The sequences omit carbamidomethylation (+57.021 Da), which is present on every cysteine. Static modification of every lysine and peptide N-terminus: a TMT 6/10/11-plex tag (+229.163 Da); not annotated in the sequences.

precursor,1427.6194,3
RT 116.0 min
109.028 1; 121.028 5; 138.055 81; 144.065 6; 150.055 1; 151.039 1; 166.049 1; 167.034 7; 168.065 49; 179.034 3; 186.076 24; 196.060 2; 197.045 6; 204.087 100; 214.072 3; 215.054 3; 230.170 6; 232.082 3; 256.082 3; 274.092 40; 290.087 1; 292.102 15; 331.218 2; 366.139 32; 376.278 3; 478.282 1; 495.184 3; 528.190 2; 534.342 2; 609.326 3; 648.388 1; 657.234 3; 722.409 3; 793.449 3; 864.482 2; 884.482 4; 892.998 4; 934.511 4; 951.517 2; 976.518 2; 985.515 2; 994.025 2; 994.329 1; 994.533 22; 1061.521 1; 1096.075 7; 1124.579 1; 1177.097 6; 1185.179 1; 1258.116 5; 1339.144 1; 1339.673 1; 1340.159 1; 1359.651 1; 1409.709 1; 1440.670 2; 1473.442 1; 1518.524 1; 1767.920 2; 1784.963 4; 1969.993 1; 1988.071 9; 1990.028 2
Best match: TFMLAASWN(+2495.87)GTK
Estimated confidence: probable
PTMs: an N-glycan of composition HexNAc4Hex5NeuAc3 on N9
Formula: C171[13C]8H284N24[15N]2O90S
Theoretical neutral mass: 4279.8375 Da
Precursor error: -0.3 ppm
Explained intensity: 85%
Cleavages seen: 10 of 11
Neutral mass: 4279.836 Da
Order not fixed by the main ion series: G10-T11
Peak annotations:
138.055 ox HexNAc fragment
144.065 ox HexNAc fragment
168.065 ox HexNAc-2H2O
186.076 ox HexNAc-H2O
204.087 ox HexNAc
230.170 cleaved tag
274.092 ox NeuAc-H2O
292.102 ox NeuAc
331.218 b1
366.139 ox HexHexNAc
376.278 y1
478.282 b2
528.190 ox Hex2HexNAc
534.342 y3
609.326 b3
648.388 y4
657.234 ox HexHexNAcNeuAc
722.409 b4
793.449 b5
864.482 b6
892.998 Y0^2+
951.517 b7
994.533 Y1^2+
1096.075 Y2^2+
1177.097 Y3^2+
1258.116 Y4^2+
1339.144 Y5^2+
1409.709 b11
1784.963 Y0
1988.071 Y1

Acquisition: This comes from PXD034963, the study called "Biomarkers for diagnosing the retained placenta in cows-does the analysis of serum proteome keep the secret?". The analysed material came from Bos taurus. Recorded for this sample: material: serum; time: 12-24 h after calving; mixed groups: retained placenta and physiologic puerperium samples plus pooled internal standard. The peptides result from digestion with trypsin. Acquired on Q Exactive.